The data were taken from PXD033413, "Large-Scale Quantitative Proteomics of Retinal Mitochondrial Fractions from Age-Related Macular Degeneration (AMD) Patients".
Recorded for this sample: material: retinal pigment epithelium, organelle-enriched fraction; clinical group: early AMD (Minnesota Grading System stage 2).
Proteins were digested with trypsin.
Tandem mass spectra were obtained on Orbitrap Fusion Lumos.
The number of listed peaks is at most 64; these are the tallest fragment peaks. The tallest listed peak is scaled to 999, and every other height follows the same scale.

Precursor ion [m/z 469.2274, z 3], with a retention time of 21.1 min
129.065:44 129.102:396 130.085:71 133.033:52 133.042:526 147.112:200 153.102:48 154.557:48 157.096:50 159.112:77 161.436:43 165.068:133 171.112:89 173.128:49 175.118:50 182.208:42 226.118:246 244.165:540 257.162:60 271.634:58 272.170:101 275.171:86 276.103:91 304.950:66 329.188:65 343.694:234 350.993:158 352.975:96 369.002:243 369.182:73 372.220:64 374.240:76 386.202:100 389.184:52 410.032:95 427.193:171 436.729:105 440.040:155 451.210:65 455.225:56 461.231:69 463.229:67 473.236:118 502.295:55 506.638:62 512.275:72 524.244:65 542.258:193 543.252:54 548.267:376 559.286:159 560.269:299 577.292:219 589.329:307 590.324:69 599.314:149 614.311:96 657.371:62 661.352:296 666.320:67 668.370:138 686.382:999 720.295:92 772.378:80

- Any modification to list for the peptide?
  Yes. Reportable: carbamidomethylation on C6.

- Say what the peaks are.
  147.112 [y1]; 374.240 [y3]; 502.295 [y4]; 589.329 [y5]; 686.382 [y6]; 343.694 [y6++]; 257.162 [b2]; 386.202 [b3]; 473.236 [b4]; 560.269 [b5]; 720.295 [b6]; 129.102 [y1-H2O]; 130.085 [y1-NH3]; 668.370 [y6-H2O]; 369.182 [b3-NH3]; 455.225 [b4-H2O]; 542.258 [b5-H2O]; 271.634 [b5-H2O++]; 463.229 [precursor-H2O+++]; 427.193 [int PSQN]; 133.042 [immonium C(cam)]

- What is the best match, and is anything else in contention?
  KQESSC[+57.0215]PSQNLK
Posterior probability: 99%
Competing matches: -
Probable co-eluting peptide: M[+15.9949]QLSGEGAK (2+, m/z 468.72): 275.171 [y3]; 276.103 [b2]; 389.184 [b3]; 461.231 [y5]; 548.267 [y6]; 661.352 [y7]